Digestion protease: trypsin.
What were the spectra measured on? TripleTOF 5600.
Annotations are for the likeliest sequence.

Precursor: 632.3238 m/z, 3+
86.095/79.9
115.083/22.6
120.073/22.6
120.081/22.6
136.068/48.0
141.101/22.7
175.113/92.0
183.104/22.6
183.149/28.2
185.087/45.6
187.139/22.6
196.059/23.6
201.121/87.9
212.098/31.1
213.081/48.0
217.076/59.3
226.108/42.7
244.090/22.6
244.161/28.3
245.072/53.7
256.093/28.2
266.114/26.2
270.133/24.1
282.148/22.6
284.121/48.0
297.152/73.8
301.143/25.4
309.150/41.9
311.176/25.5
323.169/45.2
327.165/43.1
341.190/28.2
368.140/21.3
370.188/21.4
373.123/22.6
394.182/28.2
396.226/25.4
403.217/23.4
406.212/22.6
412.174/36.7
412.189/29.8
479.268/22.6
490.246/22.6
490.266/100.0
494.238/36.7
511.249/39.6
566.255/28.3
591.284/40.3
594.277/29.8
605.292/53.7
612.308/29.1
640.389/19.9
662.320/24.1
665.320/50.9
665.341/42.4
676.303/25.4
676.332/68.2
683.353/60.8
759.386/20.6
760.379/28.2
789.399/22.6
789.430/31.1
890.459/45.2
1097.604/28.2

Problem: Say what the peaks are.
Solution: imm(L/I) 86.095, b3-H2O 266.114, b3 284.121, b4-H2O 394.182, PAQV internal 396.226, b4 412.189, y4 490.266, b5 511.249, b6-H2O 594.277, y5 605.292, b6 612.308, b7-H2O 665.320, y6 676.332, y7 789.399, y8 890.459

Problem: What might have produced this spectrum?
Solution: DPAQVTAPPQTLADSLDR - 0.99

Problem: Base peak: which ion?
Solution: The ion at m/z 490.266 is y4, corresponding to the last 4 residues (SLDR), charge 1+.